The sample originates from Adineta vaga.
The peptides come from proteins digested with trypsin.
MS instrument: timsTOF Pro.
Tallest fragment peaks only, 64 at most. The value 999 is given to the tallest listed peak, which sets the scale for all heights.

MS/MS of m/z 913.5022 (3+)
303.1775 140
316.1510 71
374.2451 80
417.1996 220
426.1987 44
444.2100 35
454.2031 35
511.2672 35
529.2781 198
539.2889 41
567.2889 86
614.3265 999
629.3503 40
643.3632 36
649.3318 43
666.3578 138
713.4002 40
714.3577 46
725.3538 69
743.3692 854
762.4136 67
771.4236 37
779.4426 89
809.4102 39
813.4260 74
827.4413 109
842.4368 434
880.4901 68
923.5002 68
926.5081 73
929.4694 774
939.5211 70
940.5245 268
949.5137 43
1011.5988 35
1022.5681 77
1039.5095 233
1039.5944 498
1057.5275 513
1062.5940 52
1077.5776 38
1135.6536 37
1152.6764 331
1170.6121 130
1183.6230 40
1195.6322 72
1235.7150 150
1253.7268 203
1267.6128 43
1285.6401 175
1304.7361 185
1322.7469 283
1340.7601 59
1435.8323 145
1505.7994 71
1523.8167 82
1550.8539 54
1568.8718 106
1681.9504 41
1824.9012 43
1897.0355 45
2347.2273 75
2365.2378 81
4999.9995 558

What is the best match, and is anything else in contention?
LLFPQNNLVLTSIDIQSVEPVDQR (99%)

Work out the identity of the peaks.
303.1775 is y2 | 316.1510 is int(SID) | 374.2451 is b3 | 417.1996 is int(TSID) | 444.2100 is int(DIQS) | 454.2031 is int(PQNN) | 567.2889 is int(PQNNL) | 614.3265 is y5 | 666.3578 is int(PQNNLV) | 713.4002 is b6 | 725.3538 is y6-H2O | 743.3692 is y6 | 827.4413 is b7 | 842.4368 is y7 | 923.5002 is b8-NH3 | 929.4694 is y8 | 940.5245 is b8 | 1011.5988 is a9 | 1022.5681 is b9-NH3 | 1039.5095 is y9-H2O | 1039.5944 is b9 | 1057.5275 is y9 | 1135.6536 is b10-NH3 | 1152.6764 is b10 | 1170.6121 is y10 | 1235.7150 is b11-H2O | 1253.7268 is b11 | 1285.6401 is y11 | 1322.7469 is b12-H2O | 1340.7601 is b12 | 1435.8323 is b13-H2O | 1550.8539 is b14-H2O | 1568.8718 is b14 | 1681.9504 is b15 | 1897.0355 is b17 | 2347.2273 is y21-H2O | 2365.2378 is y21

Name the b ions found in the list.
b3, b6, b7, b8, b9, b10, b11, b12, b14, b15 and b17.

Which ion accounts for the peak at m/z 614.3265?
m/z 614.3265, ion y5, the last 5 residues (PVDQR), charge 1+.